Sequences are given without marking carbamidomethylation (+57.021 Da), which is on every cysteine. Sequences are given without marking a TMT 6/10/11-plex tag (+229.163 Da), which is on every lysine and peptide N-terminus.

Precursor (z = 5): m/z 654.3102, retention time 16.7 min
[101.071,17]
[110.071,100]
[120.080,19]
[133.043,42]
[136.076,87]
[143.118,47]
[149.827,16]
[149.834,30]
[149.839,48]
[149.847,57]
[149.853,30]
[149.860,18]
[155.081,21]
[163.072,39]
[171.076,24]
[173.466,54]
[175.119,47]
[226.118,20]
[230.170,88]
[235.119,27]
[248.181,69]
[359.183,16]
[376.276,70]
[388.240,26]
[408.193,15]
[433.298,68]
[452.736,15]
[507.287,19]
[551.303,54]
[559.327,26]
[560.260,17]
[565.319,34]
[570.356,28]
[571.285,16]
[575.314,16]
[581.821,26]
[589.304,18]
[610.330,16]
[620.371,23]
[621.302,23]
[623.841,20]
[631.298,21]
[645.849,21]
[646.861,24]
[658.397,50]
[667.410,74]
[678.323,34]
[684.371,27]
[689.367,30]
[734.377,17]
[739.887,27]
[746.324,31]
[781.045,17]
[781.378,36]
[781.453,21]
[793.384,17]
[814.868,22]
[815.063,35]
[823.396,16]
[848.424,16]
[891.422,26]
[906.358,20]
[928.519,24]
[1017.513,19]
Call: GM[Oxidation]HIHTFGDNTN[Deamidated]GCTSAGPHFNPHGK selected as M+1 (85%)
Theoretical neutral mass: 3265.5187 Da; Intensity explained: 41%; Bond coverage: 16 of 25; Protein: Superoxide dismutase [Cu-Zn] (CTHT_0013440, G0S1F8); Location: 45-70; Precursor neutral mass: 3266.515 Da (M+1 peak); Order taken from the database: G1-H3, H5-D9, T11-G13, P19-H20
Labelled peaks: 110.071 is imm H, 120.080 is imm F, 133.043 is imm C(cam), 226.118 is internal AGP, 230.170 is intact tag, 376.276 is y1, 433.298 is y2, 452.736 is b6-H2O++, 507.287 is b3-CH4SO, 570.356 is y3, 571.285 is b3, 581.821 is y8++, 610.330 is y9++, 620.371 is b4-CH4SO, 621.302 is b9++, 645.849 is y10++, 667.410 is y4, 678.323 is b10++, 684.371 is b4, 689.367 is y11++, 739.887 is y12++, 781.453 is y5, 814.868 is b13++, 928.519 is y6

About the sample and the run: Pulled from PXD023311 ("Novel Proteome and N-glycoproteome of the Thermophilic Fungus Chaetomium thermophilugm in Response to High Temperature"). Biological source: Thermochaetoides thermophila. Conditions of this sample: strain: CGMCC 3.17990; material: mycelium; medium: CCM medium; time: 3 days growth; temperature: 30, 50 and 55 °C mixed in one TMT set; fraction: 2. Proteins were proteolysed with trypsin. The spectra come from Q Exactive Plus, and fragmentation was by HCD.